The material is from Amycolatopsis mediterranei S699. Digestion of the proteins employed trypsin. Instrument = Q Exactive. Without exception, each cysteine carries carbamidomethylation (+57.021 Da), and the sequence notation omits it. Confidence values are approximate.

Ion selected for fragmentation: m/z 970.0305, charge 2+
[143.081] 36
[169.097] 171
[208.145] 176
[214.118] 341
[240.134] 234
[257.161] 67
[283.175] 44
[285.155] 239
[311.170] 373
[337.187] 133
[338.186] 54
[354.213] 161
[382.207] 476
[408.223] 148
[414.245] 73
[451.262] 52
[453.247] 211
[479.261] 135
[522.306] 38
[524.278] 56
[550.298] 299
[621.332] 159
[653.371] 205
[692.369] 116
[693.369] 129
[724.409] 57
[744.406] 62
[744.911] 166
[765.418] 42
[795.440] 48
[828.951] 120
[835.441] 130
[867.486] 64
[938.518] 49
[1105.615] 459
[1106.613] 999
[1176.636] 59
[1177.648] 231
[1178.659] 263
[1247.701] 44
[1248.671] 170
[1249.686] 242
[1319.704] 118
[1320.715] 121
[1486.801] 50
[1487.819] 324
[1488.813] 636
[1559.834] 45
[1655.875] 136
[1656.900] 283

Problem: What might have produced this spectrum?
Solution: AAAAPAPAAAAPAAAAAPAAPAAR
Posterior probability: 0.99
Close rivals: -

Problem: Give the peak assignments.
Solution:
b2	143.081
b3	214.118
int. AAP	240.134
a4	257.161
b4	285.155
int. AAAP	311.170
int. APAP	337.187
a5	354.213
b5	382.207
int. PAPAA	408.223
y4	414.245
b6	453.247
int. PAPAAA	479.261
a7	522.306
b7	550.298
b8	621.332
y7	653.371
b9	692.369
y8	724.409
y9	795.440
y13	1105.615
y14	1176.636
y15	1247.701
y18	1486.801

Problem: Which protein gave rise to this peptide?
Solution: Dihydrolipoamide acetyltransferase component of pyruvate dehydrogenase complex (RAM_11045, A0A9R0NU52), residues 323 to 346.